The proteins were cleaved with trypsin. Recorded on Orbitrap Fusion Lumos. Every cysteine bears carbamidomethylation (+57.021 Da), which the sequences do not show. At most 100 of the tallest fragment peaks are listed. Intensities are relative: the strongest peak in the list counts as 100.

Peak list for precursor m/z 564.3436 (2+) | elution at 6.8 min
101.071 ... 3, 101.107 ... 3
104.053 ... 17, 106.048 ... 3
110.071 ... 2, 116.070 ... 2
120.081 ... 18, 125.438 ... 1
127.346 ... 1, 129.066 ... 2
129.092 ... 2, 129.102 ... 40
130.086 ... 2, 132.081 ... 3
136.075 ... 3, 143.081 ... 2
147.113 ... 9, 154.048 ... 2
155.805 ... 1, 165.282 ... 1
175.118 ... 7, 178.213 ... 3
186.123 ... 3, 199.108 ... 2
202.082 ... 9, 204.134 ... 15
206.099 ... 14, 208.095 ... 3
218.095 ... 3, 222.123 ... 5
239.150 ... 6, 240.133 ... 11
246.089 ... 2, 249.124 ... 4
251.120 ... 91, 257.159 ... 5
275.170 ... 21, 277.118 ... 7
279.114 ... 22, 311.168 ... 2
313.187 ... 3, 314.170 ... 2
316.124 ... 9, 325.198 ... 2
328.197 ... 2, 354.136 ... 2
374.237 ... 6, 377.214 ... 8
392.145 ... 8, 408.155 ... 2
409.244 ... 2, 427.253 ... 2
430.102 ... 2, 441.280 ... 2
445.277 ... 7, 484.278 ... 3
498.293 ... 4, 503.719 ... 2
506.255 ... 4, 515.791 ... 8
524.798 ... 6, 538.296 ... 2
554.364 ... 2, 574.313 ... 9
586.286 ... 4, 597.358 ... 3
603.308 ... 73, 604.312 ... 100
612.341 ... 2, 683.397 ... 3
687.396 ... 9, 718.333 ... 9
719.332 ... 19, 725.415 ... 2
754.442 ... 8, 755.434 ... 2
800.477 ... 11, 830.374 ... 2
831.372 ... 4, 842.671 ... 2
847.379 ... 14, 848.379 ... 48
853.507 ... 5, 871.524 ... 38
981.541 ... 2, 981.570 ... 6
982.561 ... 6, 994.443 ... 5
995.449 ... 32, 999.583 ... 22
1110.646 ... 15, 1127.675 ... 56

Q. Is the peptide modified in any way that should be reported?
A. No modification to report.

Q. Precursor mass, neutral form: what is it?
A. Neutral mass = 2 × (m/z − 1.00728) = 1126.673 Da.

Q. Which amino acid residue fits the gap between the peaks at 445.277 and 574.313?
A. The gap equals 129.036 and corresponds to glutamate (E), which has a residue mass of 129.043.

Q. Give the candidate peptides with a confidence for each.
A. KQALLEAVAGK
Assignment confidence: 0.99

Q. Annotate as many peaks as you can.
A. 147.113 y1; 204.134 y2; 275.170 y3; 374.237 y4; 445.277 y5; 574.313 y6; 687.396 y7; 800.477 y8; 871.524 y9; 999.583 y10; 257.159 b2; 328.197 b3; 441.280 b4; 554.364 b5; 683.397 b6; 754.442 b7; 853.507 b8; 427.253 b8++; 981.570 b10; 129.102 y1-H2O; 130.086 y1-NH3; 186.123 y2-H2O; 982.561 y10-NH3; 239.150 b2-H2O; 240.133 b2-NH3; 311.168 b3-NH3; 101.107 a1; 1127.675 precursor; 313.187 internal QAL; 314.170 internal LEA; 101.071 immonium Q

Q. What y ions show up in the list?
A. y1, y2, y3, y4, y5, y6, y7, y8, y9 and y10.

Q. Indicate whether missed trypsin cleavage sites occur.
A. Missed cleavage count: 1; located after K1.